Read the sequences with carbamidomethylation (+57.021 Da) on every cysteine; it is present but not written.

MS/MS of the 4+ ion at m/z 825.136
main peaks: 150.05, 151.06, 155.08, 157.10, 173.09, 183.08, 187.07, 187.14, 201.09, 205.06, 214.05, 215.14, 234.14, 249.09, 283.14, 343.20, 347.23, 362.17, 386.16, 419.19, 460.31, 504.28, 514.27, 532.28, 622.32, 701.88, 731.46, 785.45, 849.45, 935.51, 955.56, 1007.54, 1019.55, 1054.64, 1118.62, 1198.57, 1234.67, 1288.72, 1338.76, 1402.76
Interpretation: EAESCDCLQGFQISHSLGGGTGAGM(ox)GTLLISK [60%]
Neutral mass: 3296.515 Da
Annotated peaks: y2 234.14 | y7 731.46 | y3 347.23 | int. M(ox)GTL 419.19 | y9 935.51 | y4 460.31 | a2 173.09 | b2-18 183.08 | b2 201.09

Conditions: Digestion of the proteins employed trypsin. Mass spectrometer used: Q Exactive.